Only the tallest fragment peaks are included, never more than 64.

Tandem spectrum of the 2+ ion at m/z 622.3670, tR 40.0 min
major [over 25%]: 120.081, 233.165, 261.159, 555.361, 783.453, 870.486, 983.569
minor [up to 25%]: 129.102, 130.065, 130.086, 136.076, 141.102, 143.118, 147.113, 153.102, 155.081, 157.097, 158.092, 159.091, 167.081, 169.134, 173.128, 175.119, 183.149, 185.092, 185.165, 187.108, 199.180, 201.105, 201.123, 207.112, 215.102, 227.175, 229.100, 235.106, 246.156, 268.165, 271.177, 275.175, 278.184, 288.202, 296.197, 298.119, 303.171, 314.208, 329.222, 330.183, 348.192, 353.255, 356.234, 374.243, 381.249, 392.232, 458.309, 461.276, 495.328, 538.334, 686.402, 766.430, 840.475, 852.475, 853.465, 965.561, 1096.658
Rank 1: FLLSPMPGLLR 75% / FLISPMPGLLR 25%
Observed mass: 1242.719 Da
Interpreted peaks, assuming the first: [(120.08, "imm F"), (155.08, "int(PG)"), (157.10, "int(SP-CO)"), (158.09, "y1-NH3"), (167.08, "int(SP-H2O)"), (173.13, "int(LS-CO)"), (175.12, "y1"), (185.09, "int(SP)"), (199.18, "int(LL-CO)"), (201.11, "int(PM-CO)"), (201.12, "int(LS)"), (227.18, "int(LL)"), (229.10, "int(PM)"), (233.17, "a2"), (261.16, "b2"), (268.17, "int(PGL)"), (271.18, "y2-NH3"), (278.18, "y5^2"), (288.20, "y2"), (296.20, "int(LLS-H2O)"), (314.21, "int(LLS)"), (356.23, "b3-H2O"), (374.24, "b3"), (381.25, "int(PGLL)"), (392.23, "y7^2"), (458.31, "y4"), (461.28, "b4"), (538.33, "y5-NH3"), (555.36, "y5"), (686.40, "y6"), (766.43, "y7-NH3"), (783.45, "y7"), (852.48, "y8-H2O"), (853.47, "y8-NH3"), (870.49, "y8"), (965.56, "y9-H2O"), (983.57, "y9"), (1096.66, "y10")]

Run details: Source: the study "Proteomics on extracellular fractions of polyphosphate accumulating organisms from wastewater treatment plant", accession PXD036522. Proteins were proteolysed with trypsin. MS instrument: Q Exactive | fragmentation: HCD.